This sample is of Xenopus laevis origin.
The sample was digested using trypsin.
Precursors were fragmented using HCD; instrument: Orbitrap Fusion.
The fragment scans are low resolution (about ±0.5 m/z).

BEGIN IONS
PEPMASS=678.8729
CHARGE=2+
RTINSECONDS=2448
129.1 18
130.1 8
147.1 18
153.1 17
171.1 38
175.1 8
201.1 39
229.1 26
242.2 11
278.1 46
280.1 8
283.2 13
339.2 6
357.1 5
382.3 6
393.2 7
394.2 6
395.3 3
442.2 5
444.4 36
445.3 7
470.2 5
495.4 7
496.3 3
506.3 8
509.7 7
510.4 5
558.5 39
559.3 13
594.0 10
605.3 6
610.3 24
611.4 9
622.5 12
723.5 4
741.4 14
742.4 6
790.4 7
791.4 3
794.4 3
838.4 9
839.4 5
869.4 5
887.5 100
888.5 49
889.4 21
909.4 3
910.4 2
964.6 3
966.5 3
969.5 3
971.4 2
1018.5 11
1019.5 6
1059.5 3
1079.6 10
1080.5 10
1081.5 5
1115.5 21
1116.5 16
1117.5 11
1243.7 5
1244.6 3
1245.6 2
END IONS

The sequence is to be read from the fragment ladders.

The precursor ion at m/z 678.8729 carries charge 2+, so its neutral mass is 1355.731 Da.

Reading the y ions from the C-terminus, with water plus a proton (19.018) as the start:
y1 147.1: +128.1 = K/Q
y2 278.1: +131.0 = M
y3 393.2: +115.1 = D
y4 506.3: +113.1 = L/I
y5 605.3: +99.0 = V
y7 790.4: +185.1 = possibly A + N, or G + K/Q (order not shown)
y8 887.5: +97.1 = P
y9 1018.5: +131.0 = M
y10 1115.5: +97.0 = P
y? 1243.7: +128.2 = possibly K/Q, or A + G (order not shown)
The whole peptide (MH+) lies 113.0 above the last y ion, matching L/I

b series, read from the N-terminus, beginning at a proton (1.007):
b2 171.1: +170.1 = possibly A + V, or G + L/I (order not shown)
b3 242.2: +71.1 = A
b4 339.2: +97.0 = P
b5 470.2: +131.0 = M
b? 964.6: +494.4 = a gap of unknown composition
b? 1079.6: +115.0 = D
What is left from the last b ion to MH+ less water: 259.1 = possibly C + R, or K/Q + M (order not shown)

Across the two ladders, b 171.1 to the complement of y 1243.7: 57.1 = G

Partial sequence: LGAPMP[gap 185.1]VLDM(K/Q). L stands for leucine or isoleucine, which have the same mass.

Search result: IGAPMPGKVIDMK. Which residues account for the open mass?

The gap of 185.1 is GK, calculated 185.116.
Calculated mass 1355.731 Da; observed 1355.731 Da.

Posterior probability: 0.99
Peak labels:
ion	m/z
y_1-18	129.1
y_1	147.1
b_2-18	153.1
b_2	171.1
b_3	242.2
y_2	278.1
b_4	339.2
y_3	393.2
a_5	442.2
y_8^2	444.4
b_5	470.2
y_4	506.3
y_9^2	509.7
y_10^2	558.5
y_11^2	594.0
y_5	605.3
y_12^2	622.5
y_7	790.4
y_7 isotope	791.4
y_8-18	869.4
y_8	887.5
y_8 isotope	888.5
b_10	964.6
y_9	1018.5
y_9 isotope	1019.5
b_11	1079.6
y_10	1115.5
y_10 isotope	1116.5
y_12	1243.7
y_12 isotope	1244.6